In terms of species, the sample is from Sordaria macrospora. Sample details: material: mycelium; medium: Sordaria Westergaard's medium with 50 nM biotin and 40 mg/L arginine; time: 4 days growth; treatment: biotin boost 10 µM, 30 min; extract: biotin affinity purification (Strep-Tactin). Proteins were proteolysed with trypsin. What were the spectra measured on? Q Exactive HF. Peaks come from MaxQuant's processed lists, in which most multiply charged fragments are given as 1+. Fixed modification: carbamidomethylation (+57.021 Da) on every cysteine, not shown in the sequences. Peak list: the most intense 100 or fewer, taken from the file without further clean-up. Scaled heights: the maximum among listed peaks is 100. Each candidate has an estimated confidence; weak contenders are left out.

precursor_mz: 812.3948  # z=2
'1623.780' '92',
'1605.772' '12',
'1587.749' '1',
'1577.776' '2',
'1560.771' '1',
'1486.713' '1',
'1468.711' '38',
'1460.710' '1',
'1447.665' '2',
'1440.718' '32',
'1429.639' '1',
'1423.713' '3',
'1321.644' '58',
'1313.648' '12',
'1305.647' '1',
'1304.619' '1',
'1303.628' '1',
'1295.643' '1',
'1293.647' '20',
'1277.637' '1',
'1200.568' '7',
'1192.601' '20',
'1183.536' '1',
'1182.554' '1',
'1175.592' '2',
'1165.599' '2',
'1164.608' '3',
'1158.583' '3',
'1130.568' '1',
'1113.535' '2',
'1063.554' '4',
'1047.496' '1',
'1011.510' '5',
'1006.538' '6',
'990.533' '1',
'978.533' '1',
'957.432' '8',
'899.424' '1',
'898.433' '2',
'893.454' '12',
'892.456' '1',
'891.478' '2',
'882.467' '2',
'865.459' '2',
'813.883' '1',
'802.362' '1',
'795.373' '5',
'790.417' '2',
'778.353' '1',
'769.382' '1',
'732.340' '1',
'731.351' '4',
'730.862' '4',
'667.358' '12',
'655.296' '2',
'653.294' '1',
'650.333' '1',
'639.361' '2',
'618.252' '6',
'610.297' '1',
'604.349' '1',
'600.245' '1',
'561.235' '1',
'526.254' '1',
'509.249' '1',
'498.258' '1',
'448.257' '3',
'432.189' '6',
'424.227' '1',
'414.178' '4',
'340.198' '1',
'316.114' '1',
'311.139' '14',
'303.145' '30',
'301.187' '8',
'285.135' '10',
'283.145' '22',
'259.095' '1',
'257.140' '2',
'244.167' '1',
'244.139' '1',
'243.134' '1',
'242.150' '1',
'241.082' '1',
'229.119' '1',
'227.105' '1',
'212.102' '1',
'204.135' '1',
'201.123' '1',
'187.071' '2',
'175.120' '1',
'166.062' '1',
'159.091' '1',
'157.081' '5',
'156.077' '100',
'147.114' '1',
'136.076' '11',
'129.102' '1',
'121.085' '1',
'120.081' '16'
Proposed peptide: YFLSRPEIGEEFH, high, 99%
Formula: C76H106N18O22
Theoretical neutral mass: 1622.7729 Da
Precursor error: +1.3 ppm
Matched intensity: 86%
Bond coverage: 11 of 12
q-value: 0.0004
Peptide ends: one end was not made by the enzyme
What each peak is:
156.077	y1
303.145	y2
432.189	y3
561.235	y4
618.252	y5
957.432	y8
1113.535	y9
1200.568	y10
1313.648	y11
1460.710	y12
730.862	y12²⁺
311.139	b2
424.227	b3
667.358	b5
893.454	b7
1006.538	b8
1063.554	b9
1192.601	b10
1321.644	b11
1468.711	b12
285.135	y2-H2O
414.178	y3-H2O
600.245	y5-H2O
1182.554	y10-H2O
1183.536	y10-NH3
1295.643	y11-H2O
650.333	b5-NH3
1303.628	b11-H2O
283.145	a2
639.361	a5
865.459	a7
1164.608	a10
1293.647	a11
1440.718	a12
1623.780	precursor
187.071	GE internal
201.123	LS internal
227.105	PE internal
241.082	EE-H2O internal
243.134	EI internal
244.139	SR internal
259.095	EE internal
316.114	GEE internal
526.254	PEIGE internal
655.296	PEIGEE internal
120.081	immonium F
136.076	immonium Y
121.085	immonium F+i
157.081	y1+i